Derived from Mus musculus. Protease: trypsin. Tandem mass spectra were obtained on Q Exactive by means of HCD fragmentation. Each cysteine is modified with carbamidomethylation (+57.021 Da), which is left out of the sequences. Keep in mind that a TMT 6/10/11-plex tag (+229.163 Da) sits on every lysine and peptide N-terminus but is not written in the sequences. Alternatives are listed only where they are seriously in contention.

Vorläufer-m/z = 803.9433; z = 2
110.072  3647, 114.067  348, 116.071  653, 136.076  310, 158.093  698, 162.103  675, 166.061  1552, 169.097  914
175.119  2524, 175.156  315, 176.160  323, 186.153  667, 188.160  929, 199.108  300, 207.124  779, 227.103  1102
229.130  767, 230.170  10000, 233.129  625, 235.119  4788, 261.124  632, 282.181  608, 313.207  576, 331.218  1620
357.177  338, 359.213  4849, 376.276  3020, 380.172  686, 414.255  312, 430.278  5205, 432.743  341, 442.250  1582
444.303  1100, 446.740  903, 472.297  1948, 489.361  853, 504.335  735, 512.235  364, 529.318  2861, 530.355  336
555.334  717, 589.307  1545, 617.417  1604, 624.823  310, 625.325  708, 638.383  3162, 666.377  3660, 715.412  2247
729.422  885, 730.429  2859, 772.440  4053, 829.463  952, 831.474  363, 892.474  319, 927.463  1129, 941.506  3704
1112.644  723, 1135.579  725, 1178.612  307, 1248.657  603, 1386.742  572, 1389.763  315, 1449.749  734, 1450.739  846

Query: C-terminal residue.
R = arginine.

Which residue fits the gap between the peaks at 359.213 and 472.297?
For a gap of 113.084, the match is leucine or isoleucine (L/I), with residue mass 113.084.

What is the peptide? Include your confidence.
ELGHPEIGDAIAR (almost certain)

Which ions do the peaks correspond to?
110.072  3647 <imm(H)>, 114.067  348 <unknown>, 116.071  653 <unknown>, 136.076  310 <unknown>, 158.093  698 <y1-NH3>, 162.103  675 <unknown>, 166.061  1552 <unknown>, 169.097  914 <unknown>
175.119  2524 <y1>, 175.156  315 <unknown>, 176.160  323 <unknown>, 186.153  667 <unknown>, 188.160  929 <unknown>, 199.108  300 <internal PE-CO>, 207.124  779 <internal HP-CO>, 227.103  1102 <internal PE>
229.130  767 <y2-NH3>, 230.170  10000 <cleaved tag>, 233.129  625 <unknown>, 235.119  4788 <internal HP>, 261.124  632 <unknown>, 282.181  608 <unknown>, 313.207  576 <unknown>, 331.218  1620 <a1>
357.177  338 <internal IGDA>, 359.213  4849 <b1>, 376.276  3020 <unknown>, 380.172  686 <unknown>, 414.255  312 <unknown>, 430.278  5205 <y4>, 432.743  341 <unknown>, 442.250  1582 <unknown>
444.303  1100 <a2>, 446.740  903 <b6++>, 472.297  1948 <b2>, 489.361  853 <unknown>, 504.335  735 <unknown>, 512.235  364 <internal PEIGD>, 529.318  2861 <b3>, 530.355  336 <unknown>
555.334  717 <unknown>, 589.307  1545 <b9++>, 617.417  1604 <unknown>, 624.823  310 <b10++>, 625.325  708 <unknown>, 638.383  3162 <a4>, 666.377  3660 <b4>, 715.412  2247 <y7>
729.422  885 <unknown>, 730.429  2859 <unknown>, 772.440  4053 <unknown>, 829.463  952 <unknown>, 831.474  363 <unknown>, 892.474  319 <b6>, 927.463  1129 <unknown>, 941.506  3704 <y9>
1112.644  723 <unknown>, 1135.579  725 <y11>, 1178.612  307 <unknown>, 1248.657  603 <unknown>, 1386.742  572 <unknown>, 1389.763  315 <unknown>, 1449.749  734 <unknown>, 1450.739  846 <unknown>

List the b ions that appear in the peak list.
b1, b2, b3, b4, b6, b9 and b10.

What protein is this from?
Farnesyl pyrophosphate synthase (Fdps, Q920E5), residues 32 to 44.